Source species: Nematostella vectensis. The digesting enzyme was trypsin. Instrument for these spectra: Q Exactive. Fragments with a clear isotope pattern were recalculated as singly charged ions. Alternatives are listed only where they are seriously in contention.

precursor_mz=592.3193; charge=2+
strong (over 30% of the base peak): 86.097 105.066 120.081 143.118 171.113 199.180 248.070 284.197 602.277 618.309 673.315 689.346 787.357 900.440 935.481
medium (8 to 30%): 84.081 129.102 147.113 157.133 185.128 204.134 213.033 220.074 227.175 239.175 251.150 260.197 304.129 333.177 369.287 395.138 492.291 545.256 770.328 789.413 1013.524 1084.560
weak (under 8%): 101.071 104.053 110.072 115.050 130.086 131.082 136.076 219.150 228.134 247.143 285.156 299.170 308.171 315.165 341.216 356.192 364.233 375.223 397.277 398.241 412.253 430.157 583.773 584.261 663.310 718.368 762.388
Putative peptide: VALINAGPDEGK
Est. probability: 0.99
Other possibilities: none
Mods: none
Elemental formula: C51H86N14O18
Precursor mass error: -0.3 ppm
Bonds covered: 10 of 11
Neutral mass: 1182.624 Da
Order not shown by the fragments: P8-D9
Peak labels: imm. K-NH3 at 84.081 | imm. L/I at 86.097 | y1-H2O at 129.102 | y1-NH3 at 130.086 | a2 at 143.118 | y1 at 147.113 | AL-CO internal at 157.133 | b2 at 171.113 | AL internal at 185.128 | LI-CO internal at 199.180 | y2 at 204.134 | LI internal at 227.175 | IN internal at 228.134 | b3 at 284.197 | INA internal at 299.170 | y3-H2O at 315.165 | y3 at 333.177 | LIN internal at 341.216 | INAG internal at 356.192 | a4 at 369.287 | b4 at 397.277 | ALIN internal at 412.253 | y5 at 545.256 | y6 at 602.277 | y7 at 673.315 | y8-NH3 at 770.328 | y8 at 787.357 | y9 at 900.440 | y10 at 1013.524 | y11 at 1084.560